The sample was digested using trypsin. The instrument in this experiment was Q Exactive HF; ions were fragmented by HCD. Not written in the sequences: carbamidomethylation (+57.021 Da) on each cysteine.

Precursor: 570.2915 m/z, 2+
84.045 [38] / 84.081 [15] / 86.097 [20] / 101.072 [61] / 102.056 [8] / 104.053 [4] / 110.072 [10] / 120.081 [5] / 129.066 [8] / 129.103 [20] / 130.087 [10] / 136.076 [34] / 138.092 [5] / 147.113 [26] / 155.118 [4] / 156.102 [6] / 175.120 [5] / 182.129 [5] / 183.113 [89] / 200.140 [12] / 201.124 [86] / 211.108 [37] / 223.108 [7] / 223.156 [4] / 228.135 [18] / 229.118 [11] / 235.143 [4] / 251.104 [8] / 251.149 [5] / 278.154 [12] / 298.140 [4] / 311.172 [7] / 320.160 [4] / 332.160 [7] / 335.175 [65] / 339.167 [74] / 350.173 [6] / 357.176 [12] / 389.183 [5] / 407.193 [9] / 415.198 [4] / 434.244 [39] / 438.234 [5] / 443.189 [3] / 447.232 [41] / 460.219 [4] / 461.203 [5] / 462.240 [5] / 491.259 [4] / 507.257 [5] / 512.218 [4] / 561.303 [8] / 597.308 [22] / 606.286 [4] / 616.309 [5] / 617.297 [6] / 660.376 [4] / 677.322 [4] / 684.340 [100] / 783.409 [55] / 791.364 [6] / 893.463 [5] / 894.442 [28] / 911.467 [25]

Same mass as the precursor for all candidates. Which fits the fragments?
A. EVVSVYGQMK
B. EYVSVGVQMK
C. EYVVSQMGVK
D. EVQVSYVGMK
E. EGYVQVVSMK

D = EVQVSYVGMK.

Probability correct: 99%
Peak labels: y6+ (684.340), a2+ (201.124), b3-H2O+ (339.167), y3+ (335.175), Imm-Q (101.072), y7+ (783.409), y8-H2O++ (447.232), y4+ (434.244), Imm-E-H2O (84.045), b2-H2O+ (211.108), Imm-Y (136.076), y8-NH3+ (894.442), y1+ (147.113), y8+ (911.467), y5+ (597.308), y1-H2O+ (129.103), int. VQ (228.135), Imm-K-NH3 (84.081), b3+ (357.176), y2+ (278.154), int. VQ-CO (200.140), b2+ (229.118), y1-NH3+ (130.087), int. SYVG (407.193), int. SY (251.104), a1+ (102.056), int. VSY-H2O (332.160), int. SY-CO (223.108), int. VSY (350.173), y8-H2O+ (893.463), b4-H2O+ (438.234), Imm-M (104.053), int. YVG (320.160)